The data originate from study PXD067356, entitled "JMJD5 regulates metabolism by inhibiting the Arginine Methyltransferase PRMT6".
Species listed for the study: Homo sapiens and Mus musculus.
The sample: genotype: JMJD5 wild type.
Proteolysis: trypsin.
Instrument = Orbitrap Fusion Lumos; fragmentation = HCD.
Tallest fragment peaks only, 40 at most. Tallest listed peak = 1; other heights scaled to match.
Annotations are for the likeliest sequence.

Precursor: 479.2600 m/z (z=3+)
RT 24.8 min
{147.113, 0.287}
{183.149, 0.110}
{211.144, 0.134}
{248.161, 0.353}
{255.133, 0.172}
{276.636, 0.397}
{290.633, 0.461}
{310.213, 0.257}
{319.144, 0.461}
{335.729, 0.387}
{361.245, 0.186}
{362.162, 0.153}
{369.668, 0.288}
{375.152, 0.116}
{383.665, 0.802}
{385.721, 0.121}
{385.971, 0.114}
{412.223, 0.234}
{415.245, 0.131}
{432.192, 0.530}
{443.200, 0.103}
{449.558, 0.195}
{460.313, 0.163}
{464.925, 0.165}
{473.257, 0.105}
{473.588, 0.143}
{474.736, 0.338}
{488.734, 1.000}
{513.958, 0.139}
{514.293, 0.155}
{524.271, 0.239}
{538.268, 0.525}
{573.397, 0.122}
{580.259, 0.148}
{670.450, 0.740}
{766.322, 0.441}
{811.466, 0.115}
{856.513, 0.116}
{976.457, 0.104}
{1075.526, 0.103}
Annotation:
| m/z | ion |
|---|---|
| 147.113 | y1 |
| 183.149 | internal PL-CO |
| 211.144 | internal PL |
| 248.161 | y2 |
| 290.633 | b5²⁺ |
| 310.213 | internal PLV |
| 319.144 | b6²⁺ |
| 335.729 | y6²⁺ |
| 361.245 | y3 |
| 375.152 | b7-NH3²⁺ |
| 383.665 | b7²⁺ |
| 432.192 | b8²⁺ |
| 443.200 | b4 |
| 460.313 | y4 |
| 473.257 | precursor-H2O³⁺ |
| 473.588 | precursor-NH3³⁺ |
| 488.734 | b9²⁺ |
| 538.268 | b10²⁺ |
| 573.397 | y5 |
| 580.259 | b5 |
| 670.450 | y6 |
| 766.322 | b7 |
| 856.513 | y8 |
| 976.457 | b9 |
| 1075.526 | b10 |
Proposed peptides:
* [Carbamyl]-GGREHGEPLVITK (favoured)